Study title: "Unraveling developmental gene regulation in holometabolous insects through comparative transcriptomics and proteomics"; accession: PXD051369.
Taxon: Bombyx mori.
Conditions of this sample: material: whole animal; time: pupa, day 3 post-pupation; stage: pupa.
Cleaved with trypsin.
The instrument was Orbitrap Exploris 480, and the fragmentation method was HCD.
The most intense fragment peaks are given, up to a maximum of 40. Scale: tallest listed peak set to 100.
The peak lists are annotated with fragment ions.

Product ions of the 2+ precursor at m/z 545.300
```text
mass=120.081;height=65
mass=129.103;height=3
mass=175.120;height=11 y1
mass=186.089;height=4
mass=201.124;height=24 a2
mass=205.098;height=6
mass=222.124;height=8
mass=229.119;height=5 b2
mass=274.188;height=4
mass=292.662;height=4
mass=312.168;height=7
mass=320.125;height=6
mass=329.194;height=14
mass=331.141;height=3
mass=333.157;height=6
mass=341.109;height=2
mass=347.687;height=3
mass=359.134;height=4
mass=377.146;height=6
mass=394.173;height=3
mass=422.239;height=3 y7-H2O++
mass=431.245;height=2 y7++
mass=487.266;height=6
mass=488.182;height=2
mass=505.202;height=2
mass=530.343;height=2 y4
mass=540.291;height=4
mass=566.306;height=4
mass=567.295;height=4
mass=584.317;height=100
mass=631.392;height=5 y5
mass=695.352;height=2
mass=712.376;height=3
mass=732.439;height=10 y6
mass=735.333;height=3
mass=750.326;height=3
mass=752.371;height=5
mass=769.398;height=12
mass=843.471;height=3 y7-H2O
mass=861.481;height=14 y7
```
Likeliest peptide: DIETTINKR
Probability correct: 0.99
Runners-up: none
Chemical formula: C45H80N14O17 | Explained intensity: 21%
Likely interfering peptide: GDFGQPGTPGR, charge 2, m/z 544.76; its peaks: 320.125 [b3], 329.194 [y3], 377.146 [b4], 487.266 [y5], 505.202 [b5], 584.317 [y6], 712.376 [y7], 769.398 [y8]